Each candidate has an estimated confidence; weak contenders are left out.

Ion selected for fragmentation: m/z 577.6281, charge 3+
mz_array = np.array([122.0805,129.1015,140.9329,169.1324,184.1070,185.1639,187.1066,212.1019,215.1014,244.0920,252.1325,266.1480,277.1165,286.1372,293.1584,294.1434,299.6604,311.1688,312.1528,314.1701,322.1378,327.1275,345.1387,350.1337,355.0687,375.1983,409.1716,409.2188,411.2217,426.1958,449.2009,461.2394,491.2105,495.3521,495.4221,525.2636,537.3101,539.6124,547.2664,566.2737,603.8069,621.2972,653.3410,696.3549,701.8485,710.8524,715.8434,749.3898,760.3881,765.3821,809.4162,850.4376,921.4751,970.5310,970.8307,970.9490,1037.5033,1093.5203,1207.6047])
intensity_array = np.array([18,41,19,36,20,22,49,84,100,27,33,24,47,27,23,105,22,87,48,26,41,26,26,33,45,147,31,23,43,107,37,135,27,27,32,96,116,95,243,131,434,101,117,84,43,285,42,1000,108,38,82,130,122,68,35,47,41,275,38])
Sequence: NPVDVIGDATPDRYAK
P(correct): 0.99
Mods: none | Molecular formula: C75H119N21O26 | Calculated mass: 1729.8635 Da | Precursor mass error: -0.6 ppm | Cleavages seen: 10 of 15 | Neutral mass: 1729.862 Da
Annotated peaks:
| m/z | ion |
|---|---|
| 749.3898 | y(6) |
| 603.8069 | y(11)^2+ |
| 710.8524 | y(13)^2+ |
| 1093.5203 | y(10) |
| 547.2664 | y(10)^2+ |
| 375.1983 | y(6)^2+ |
| 461.2394 | y(8)^2+ |
| 850.4376 | y(7) |
| 921.4751 | y(8) |
| 653.3410 | y(12)^2+ |
| 537.3101 | y(4) |
| 760.3881 | y(14)^2+ |
| 426.1958 | b(4) |
| 294.1434 | b(3)-NH3 |
| 215.1014 | int VD |
| 525.2636 | b(5) |
| 539.6124 | y(15)^3+ |
| 311.1688 | b(3) |
| 212.1019 | b(2) |
| 187.1066 | int VD-CO |
| 312.1528 | int PVD |
| 411.2217 | int PVDV |
| 701.8485 | y(13)-H2O^2+ |
| 129.1015 | y(1)-H2O |
| 409.1716 | b(4)-NH3 |
| 244.0920 | int GDA |
| 286.1372 | int IGD |
| 314.1701 | int VDV |
| 345.1387 | int GDAT |
| 293.1584 | b(3)-H2O |
| 184.1070 | a(2) |

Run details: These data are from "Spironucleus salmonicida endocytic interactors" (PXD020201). Origin (species): Spironucleus salmonicida. Sample details: extract: native anti-HA co-immunoprecipitation eluate. Peptides were generated by digestion with trypsin. Tandem mass spectra were obtained on Orbitrap Fusion Lumos.